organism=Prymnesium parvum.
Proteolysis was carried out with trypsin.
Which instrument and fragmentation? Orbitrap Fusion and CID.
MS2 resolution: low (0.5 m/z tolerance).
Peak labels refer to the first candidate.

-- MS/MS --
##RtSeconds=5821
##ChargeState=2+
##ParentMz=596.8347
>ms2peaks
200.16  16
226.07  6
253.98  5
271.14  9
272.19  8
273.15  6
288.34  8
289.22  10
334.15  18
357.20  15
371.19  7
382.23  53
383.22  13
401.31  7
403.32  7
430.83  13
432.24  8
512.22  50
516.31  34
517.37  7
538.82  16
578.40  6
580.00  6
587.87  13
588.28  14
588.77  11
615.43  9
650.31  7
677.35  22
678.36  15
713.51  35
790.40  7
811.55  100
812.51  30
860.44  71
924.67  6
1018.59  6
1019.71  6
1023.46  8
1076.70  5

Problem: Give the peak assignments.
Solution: y2 +IR 288.34; y3 +L 401.31; y4 +D 516.31; y5 +V 615.43; y7 +PV 811.55; b4 382.23; b6 +PV 578.40; b7 +V 677.35; b10 +DLI 1018.59; y2-NH3 271.14; a3 226.07; precursor-H2O^2 587.87; b4 iso1 383.22; y4 iso1 517.37; y7 iso1 812.51

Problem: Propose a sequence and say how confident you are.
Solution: {"(pyro)-QAAQPVVDLIR": "99%"}

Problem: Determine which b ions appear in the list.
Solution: b4, b6, b7 and b10.

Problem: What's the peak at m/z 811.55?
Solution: The annotation at m/z 811.55 is y7, which stands for the last 7 residues (PVVDLIR), charge 1+.

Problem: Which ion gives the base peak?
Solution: Assignment for m/z 811.55: y7, i.e. the last 7 residues (PVVDLIR), charge 1+.

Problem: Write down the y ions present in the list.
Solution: y2, y3, y4, y5 and y7.